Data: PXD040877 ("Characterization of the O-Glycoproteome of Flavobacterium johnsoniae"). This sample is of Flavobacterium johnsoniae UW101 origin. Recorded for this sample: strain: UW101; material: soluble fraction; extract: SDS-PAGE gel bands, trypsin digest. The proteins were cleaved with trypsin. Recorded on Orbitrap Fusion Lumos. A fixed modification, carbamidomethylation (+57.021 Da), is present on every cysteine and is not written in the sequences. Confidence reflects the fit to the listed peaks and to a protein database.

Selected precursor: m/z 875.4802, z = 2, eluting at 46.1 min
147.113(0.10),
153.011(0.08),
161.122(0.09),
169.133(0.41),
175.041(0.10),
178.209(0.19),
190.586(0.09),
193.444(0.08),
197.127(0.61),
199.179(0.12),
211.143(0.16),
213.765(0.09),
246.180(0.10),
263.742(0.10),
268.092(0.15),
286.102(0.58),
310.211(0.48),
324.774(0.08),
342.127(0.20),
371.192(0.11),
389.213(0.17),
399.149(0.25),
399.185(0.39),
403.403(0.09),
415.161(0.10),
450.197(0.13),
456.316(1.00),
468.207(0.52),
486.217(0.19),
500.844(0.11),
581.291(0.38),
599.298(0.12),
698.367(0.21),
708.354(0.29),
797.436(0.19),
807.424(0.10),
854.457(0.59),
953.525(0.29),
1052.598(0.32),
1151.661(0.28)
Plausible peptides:
  [Acetyl]-ENISLVVVGPEDPLVK, 90%
Monoisotopic mass: 1748.9560 Da; Intensity explained: 69%; Cleavages seen: 11 of 15; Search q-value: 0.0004; Protein: Phosphoribosylamine--glycine ligase (purD, A5FL49); Protein positions: 61-76; Precursor neutral mass: 1748.946 Da; Residues the ladder does not order: E1-N2, P10-D12, P13-L14
What each peak is: 147.113 -> y1 | 211.143 -> internal PL | 246.180 -> y2 | 268.092 -> b2-H2O | 286.102 -> b2 | 310.211 -> internal PLV | 342.127 -> internal PED | 371.192 -> a3 | 399.149 -> internal GPED | 399.185 -> b3 | 456.316 -> y4 | 468.207 -> b4-H2O | 486.217 -> b4 | 581.291 -> b5-H2O | 599.298 -> b5 | 698.367 -> b6 | 797.436 -> b7 | 854.457 -> y8 | 953.525 -> b9 | 1052.598 -> y10 | 1151.661 -> y11